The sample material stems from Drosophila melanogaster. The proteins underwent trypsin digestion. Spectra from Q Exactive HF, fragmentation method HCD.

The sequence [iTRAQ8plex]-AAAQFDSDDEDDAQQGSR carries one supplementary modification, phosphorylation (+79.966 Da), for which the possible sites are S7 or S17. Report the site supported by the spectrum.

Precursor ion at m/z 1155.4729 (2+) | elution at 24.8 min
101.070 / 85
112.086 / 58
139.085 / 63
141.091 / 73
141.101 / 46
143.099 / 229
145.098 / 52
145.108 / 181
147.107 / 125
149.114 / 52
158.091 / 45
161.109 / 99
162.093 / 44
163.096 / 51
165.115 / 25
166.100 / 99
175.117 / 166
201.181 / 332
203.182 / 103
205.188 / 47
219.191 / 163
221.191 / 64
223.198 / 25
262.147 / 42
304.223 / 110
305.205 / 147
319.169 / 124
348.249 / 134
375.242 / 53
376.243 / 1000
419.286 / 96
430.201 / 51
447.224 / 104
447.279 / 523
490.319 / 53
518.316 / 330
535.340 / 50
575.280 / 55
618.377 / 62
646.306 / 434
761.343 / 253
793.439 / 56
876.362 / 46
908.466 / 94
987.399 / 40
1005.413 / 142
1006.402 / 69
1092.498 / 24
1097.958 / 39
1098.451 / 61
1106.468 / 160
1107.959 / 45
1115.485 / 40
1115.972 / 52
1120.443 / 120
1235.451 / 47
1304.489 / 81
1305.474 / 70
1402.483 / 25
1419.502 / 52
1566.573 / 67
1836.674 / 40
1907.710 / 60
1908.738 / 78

The site turns out to be S7: [iTRAQ8plex]-AAAQFDS[Phospho]DDEDDAQQGSR. The signal assigned to y3 at 319.169, y7 at 761.343 and y9 at 1005.413 is compatible with S7 and not with S17.

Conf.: 0.99
Interpreted peaks: Imm-Q (101.070), Imm-R-NH3 (112.086), y1-NH3 (158.091), y1 (175.117), y2 (262.147), y3 (319.169), a1 (348.249), b1 (376.243), a2 (419.286), y4-NH3 (430.201), y4 (447.224), b2 (447.279), a3 (490.319), b3 (518.316), y5 (575.280), y7 (761.343), b5 (793.439), y8 (876.362), b6 (908.466), y9-H2O (987.399), y9 (1005.413), b8-H3PO4 (1092.498), precursor-H3PO4++ (1106.468), y10 (1120.443), y11 (1235.451), y12-H3PO4 (1304.489), y13-H3PO4 (1419.502), y14-H3PO4 (1566.573)